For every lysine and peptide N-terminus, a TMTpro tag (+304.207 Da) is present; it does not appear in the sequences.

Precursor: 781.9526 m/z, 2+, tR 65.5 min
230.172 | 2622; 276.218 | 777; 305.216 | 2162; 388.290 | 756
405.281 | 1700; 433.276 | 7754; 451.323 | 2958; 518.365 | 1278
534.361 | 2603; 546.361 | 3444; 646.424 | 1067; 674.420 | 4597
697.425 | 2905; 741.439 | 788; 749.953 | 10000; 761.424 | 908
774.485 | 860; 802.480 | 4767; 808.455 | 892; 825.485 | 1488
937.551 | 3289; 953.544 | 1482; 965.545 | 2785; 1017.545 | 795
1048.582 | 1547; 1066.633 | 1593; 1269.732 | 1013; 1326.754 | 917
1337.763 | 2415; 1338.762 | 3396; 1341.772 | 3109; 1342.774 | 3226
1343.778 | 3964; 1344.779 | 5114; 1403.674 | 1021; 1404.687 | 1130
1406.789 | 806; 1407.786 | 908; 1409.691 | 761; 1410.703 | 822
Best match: QIQQYM[Oxidation]K (confidence 0.99)
Mods: oxidation on M6; Matched intensity: 64%; Bond coverage: 6 of 6; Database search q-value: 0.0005; Protein: Heat shock 70 kDa protein 4 (Hspa4, Q61316); Organism: Mus musculus; Observed mass: 1561.891 Da; Residues whose order the peaks leave open: none
Fragment matches:
230.172 | 2622 "?"; 276.218 | 777 "?"; 305.216 | 2162 "tag ion"; 388.290 | 756 "?"
405.281 | 1700 "a1"; 433.276 | 7754 "b1"; 451.323 | 2958 "y1"; 518.365 | 1278 "a2"
534.361 | 2603 "y2-CH4SO"; 546.361 | 3444 "b2"; 646.424 | 1067 "a3"; 674.420 | 4597 "b3"
697.425 | 2905 "y3-CH4SO"; 741.439 | 788 "?"; 749.953 | 10000 "prec-CH4SO^2+"; 761.424 | 908 "y3"
774.485 | 860 "a4"; 802.480 | 4767 "b4"; 808.455 | 892 "?"; 825.485 | 1488 "y4-CH4SO"
937.551 | 3289 "a5"; 953.544 | 1482 "y5-CH4SO"; 965.545 | 2785 "b5"; 1017.545 | 795 "y5"
1048.582 | 1547 "b6-CH4SO"; 1066.633 | 1593 "y6-CH4SO"; 1269.732 | 1013 "?"; 1326.754 | 917 "?"
1337.763 | 2415 "?"; 1338.762 | 3396 "?"; 1341.772 | 3109 "?"; 1342.774 | 3226 "?"
1343.778 | 3964 "?"; 1344.779 | 5114 "?"; 1403.674 | 1021 "?"; 1404.687 | 1130 "?"
1406.789 | 806 "?"; 1407.786 | 908 "?"; 1409.691 | 761 "?"; 1410.703 | 822 "?"

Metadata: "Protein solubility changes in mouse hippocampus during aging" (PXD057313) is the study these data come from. The sample comes from Mus musculus. Sample details: run type: fraction series; material: hippocampus; fraction: 9. The sample was digested using trypsin. The instrument was Orbitrap Exploris 480, and the fragmentation method was HCD.